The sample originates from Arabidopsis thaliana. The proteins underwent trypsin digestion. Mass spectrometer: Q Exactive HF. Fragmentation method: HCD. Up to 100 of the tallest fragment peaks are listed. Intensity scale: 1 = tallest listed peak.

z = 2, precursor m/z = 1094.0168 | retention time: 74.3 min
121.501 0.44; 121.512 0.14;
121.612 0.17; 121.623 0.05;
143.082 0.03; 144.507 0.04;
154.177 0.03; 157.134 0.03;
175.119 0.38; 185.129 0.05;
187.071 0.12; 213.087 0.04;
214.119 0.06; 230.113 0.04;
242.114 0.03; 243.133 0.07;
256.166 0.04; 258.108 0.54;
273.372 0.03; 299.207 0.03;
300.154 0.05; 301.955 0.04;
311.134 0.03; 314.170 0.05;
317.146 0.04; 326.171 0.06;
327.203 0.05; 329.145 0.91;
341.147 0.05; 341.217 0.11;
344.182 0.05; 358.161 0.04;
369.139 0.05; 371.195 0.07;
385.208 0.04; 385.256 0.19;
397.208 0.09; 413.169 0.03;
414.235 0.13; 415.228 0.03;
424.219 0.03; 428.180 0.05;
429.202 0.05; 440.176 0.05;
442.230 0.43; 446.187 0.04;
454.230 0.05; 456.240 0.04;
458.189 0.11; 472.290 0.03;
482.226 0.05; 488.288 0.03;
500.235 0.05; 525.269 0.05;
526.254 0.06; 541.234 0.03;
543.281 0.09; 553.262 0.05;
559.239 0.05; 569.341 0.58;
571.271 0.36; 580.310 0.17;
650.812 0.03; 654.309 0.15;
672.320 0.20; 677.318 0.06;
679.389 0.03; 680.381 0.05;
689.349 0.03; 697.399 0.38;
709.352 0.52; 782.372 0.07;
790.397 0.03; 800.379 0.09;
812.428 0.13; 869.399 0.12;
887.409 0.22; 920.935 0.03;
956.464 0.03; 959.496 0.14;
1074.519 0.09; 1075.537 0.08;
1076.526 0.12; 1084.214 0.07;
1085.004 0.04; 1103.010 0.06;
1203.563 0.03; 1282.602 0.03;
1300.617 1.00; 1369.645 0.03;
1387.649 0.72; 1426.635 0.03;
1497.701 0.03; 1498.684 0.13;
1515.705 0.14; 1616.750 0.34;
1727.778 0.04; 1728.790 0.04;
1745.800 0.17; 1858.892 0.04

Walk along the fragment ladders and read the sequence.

The precursor appears at m/z 1094.0168 with charge 2+; its neutral mass is 2186.019 Da.

The y ions, taken from the C-terminus, build up from water plus a proton (19.018):
y1 175.119: +156.101 = R
y3 385.256: +210.137 = a gap that could be L/I + P
y4 472.290: +87.034 = S
y5 569.341: +97.051 = P
y6 697.399: +128.058 = Q
y7 812.428: +115.029 = D
y8 959.496: +147.068 = F
y9 1074.519: +115.023 = D
y10 1203.563: +129.044 = E
y11 1300.617: +97.054 = P
y12 1387.649: +87.032 = S
y13 1515.705: +128.056 = Q
y14 1616.750: +101.045 = T
y15 1745.800: +129.050 = E
y16 1858.892: +113.092 = L/I
Last y -> MH+ (whole peptide): 328.13 = a gap that this step does not resolve

With a proton (1.007) as the starting point, the b ladder from the N-terminus reads:
b? 187.071: +186.064 = a gap that could be W, or A + D, or E + G
b? 258.108: +71.037 = A
b? 329.145: +71.037 = A
b? 442.230: +113.085 = L/I
b? 571.271: +129.041 = E
b? 672.320: +101.049 = T
b? 800.379: +128.059 = Q
b? 887.409: +87.030 = S

Reading, N- to C-terminus: {186.064}AALETQSPEDFDQPS{210.137}R (unresolved stretches are given as masses). Mass does not tell L from I, so L stands for either.

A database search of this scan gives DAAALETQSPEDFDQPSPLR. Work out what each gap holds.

186.064: DA, 186.064 by calculation
210.137: PL, 210.137 by calculation
Whole peptide: calculated 2186.013 Da, measured 2186.019.

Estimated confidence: firm
Annotated peaks: 143.082 (internal-AA), 157.134 (internal-AL-CO), 175.119 (y1), 185.129 (internal-AL), 187.071 (b2), 214.119 (internal-AAA), 230.113 (a3), 243.133 (internal-LE), 256.166 (internal-AAL), 258.108 (b3), 311.134 (b4-H2O), 314.170 (internal-ALE), 317.146 (internal-TQS), 326.171 (internal-LET-H2O), 327.203 (internal-AAAL), 329.145 (b4), 341.147 (internal-DQP), 344.182 (internal-LET), 385.208 (internal-AALE), 385.256 (y3), 414.235 (a5), 424.219 (b5-H2O), 428.180 (internal-DQPS), 442.230 (b5), 446.187 (internal-ETQS), 472.290 (y4), 543.281 (a6), 553.262 (b6-H2O), 569.341 (y5), 571.271 (b6), 650.812 (y11^2+), 654.309 (b7-H2O), 672.320 (b7), 679.389 (y6-H2O), 697.399 (y6), 782.372 (b8-H2O), 800.379 (b8), 812.428 (y7), 869.399 (b9-H2O), 887.409 (b9), 920.935 (y16-H2O^2+), 956.464 (y17-H2O^2+), 959.496 (y8), 1074.519 (y9), 1085.004 (parent-H2O^2+), 1203.563 (y10), 1282.602 (y11-H2O), 1300.617 (y11), 1369.645 (y12-H2O), 1387.649 (y12), 1497.701 (y13-H2O), 1498.684 (y13-NH3), 1515.705 (y13), 1616.750 (y14), 1727.778 (y15-H2O), 1728.790 (y15-H2O isotope), 1745.800 (y15), 1858.892 (y16)